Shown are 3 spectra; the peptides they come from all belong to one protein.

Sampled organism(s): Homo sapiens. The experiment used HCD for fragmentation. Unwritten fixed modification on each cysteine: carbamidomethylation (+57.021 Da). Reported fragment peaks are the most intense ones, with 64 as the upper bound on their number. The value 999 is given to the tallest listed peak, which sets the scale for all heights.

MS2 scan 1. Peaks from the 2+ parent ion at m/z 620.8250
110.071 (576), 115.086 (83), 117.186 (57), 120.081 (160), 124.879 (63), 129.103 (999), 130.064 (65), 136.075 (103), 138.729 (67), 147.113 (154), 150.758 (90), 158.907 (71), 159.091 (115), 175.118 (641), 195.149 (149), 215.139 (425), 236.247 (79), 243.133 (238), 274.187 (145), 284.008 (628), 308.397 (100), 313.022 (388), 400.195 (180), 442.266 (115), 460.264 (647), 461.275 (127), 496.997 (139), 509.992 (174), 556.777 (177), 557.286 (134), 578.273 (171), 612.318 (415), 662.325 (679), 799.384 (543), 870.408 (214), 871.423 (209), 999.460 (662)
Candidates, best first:
  KLEAHSDWVR 0.99
Fragment annotation: Imm-H (110.071), Imm-W (159.091), y1 (175.118), internal-LE-28 (215.139), internal-LE (243.133), y2 (274.187), y6(2+) (400.195), b4 (442.266), y3 (460.264), y9(2+) (556.777), y4-18 (557.286), precursor-17(2+) (612.318), y5 (662.325), y6 (799.384), y8 (999.460)

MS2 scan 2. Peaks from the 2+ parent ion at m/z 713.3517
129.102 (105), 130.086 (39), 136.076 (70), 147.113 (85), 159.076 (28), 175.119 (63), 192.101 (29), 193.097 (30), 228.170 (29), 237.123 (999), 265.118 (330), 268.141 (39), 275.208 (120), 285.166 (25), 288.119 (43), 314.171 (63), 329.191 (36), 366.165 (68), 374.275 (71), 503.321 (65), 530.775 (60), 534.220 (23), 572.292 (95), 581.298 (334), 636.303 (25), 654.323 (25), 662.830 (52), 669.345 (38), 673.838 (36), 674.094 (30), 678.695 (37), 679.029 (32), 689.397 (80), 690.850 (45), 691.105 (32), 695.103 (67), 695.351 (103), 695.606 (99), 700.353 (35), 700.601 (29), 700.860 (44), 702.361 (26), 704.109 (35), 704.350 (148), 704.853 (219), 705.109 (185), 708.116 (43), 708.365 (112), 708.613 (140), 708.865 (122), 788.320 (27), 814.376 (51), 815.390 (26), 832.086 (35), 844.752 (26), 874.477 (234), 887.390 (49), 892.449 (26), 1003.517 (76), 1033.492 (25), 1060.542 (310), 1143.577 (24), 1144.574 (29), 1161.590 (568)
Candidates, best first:
  TYTGEGQWEVKK 0.99
Fragment annotation: y1-18 (129.102), y1-17 (130.086), Imm-Y (136.076), y1 (147.113), internal-TG (159.076), internal-VK (228.170), a2 (237.123), b2 (265.118), y2 (275.208), internal-TGE (288.119), b3 (366.165), y3 (374.275), y4 (503.321), y9(2+) (530.775), b5-18 (534.220), y10-18(2+) (572.292), y10(2+) (581.298), y11-17(2+) (654.323), y11(2+) (662.830), y5 (689.397), precursor-18(2+) (704.350), precursor-18(2+) 13C (704.853), y7 (874.477), y8 (1003.517), y9 (1060.542), y10-18 (1143.577), y10-18 13C (1144.574), y10 (1161.590)

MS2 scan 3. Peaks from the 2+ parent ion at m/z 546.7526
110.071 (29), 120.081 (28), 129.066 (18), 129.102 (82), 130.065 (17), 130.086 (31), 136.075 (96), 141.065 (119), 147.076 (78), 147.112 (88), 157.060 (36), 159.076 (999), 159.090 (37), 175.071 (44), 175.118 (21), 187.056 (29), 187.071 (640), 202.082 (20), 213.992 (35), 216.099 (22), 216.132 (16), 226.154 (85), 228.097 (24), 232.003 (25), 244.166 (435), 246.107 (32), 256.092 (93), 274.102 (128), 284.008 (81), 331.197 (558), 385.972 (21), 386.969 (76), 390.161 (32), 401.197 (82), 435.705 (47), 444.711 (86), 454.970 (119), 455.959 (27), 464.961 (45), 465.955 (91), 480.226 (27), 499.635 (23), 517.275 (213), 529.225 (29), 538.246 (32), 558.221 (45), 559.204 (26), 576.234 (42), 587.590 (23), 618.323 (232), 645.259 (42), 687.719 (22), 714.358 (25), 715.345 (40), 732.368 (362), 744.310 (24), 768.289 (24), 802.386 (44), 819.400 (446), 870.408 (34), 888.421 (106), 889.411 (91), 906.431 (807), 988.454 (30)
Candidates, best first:
  DASSNTWSPK 0.99
Fragment annotation: y1-18 (129.102), y1-17 (130.086), internal-SS-28 (147.076), y1 (147.112), internal-SS-18 (157.060), a2 (159.076), Imm-W (159.090), internal-SS (175.071), b2 (187.071), internal-SN (202.082), internal-NT (216.099), y2-18 (226.154), y2 (244.166), a3 (246.107), b3-18 (256.092), b3 (274.102), y3 (331.197), internal-SSNT (390.161), y7-18(2+) (401.197), y8-18(2+) (444.711), y4 (517.275), b6-18 (558.221), b6-17 (559.204), y5 (618.323), y6-18 (714.358), y6-17 (715.345), y6 (732.368), y7 (819.400), y8-18 (888.421), y8-17 (889.411), y8 (906.431)

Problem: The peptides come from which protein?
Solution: Protein SEC13 homolog (SEC13, P55735).

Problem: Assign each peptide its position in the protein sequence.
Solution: TYTGEGQWEVKK (133-144), KLEAHSDWVR (207-216), DASSNTWSPK (247-256).

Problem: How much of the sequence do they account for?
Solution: 32 out of 322 residues (10%).